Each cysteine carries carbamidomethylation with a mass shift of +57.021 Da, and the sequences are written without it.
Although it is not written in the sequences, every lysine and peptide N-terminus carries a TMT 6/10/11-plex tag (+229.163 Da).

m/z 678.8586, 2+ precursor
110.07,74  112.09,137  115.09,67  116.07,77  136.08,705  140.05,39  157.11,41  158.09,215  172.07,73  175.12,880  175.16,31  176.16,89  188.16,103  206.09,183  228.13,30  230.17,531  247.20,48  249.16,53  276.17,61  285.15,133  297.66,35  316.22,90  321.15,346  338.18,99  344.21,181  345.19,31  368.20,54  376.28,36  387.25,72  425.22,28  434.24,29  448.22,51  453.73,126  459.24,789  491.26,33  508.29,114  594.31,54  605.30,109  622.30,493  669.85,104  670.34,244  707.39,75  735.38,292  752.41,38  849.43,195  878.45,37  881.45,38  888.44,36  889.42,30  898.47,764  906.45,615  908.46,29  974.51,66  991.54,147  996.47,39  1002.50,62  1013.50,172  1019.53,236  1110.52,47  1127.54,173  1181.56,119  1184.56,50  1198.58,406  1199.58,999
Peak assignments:
imm R-NH3 112.09
imm Y 136.08
y1-H2O 157.11
y1-NH3 158.09
internal-NG 172.07
y1 175.12
internal-IN 228.13
whole tag 230.17
internal-ING 285.15
a1 316.22
y2-NH3 321.15
y2 338.18
b1 344.21
y3-NH3 434.24
internal-YING 448.22
b2 459.24
y4-NH3 491.26
y4 508.29
a3 594.31
y5-NH3 605.30
b3 622.30
parent-H2O 2+ 669.85
parent-NH3 2+ 670.34
a4 707.39
b4 735.38
b5 849.43
a6 878.45
y7-NH3 881.45
b6-H2O 888.44
b6-NH3 889.42
y7 898.47
b6 906.45
a7 991.54
y8-NH3 996.47
b7-NH3 1002.50
y8 1013.50
b7 1019.53
Best hit: NDYINGLYR (0.99)
PTMs: only the fixed ones; Elemental formula: C58[13C]4H94N15[15N]O18; Monoisotopic mass: 1355.7037 Da; Share of listed intensity explained: 72%; Backbone bonds with an ion: 8 of 8; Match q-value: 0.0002; Residues the ladder does not order: none

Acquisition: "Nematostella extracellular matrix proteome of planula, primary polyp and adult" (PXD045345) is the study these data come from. Sample source (organism): Nematostella vectensis. Peptides were generated by digestion with trypsin. Analysis was carried out on Q Exactive.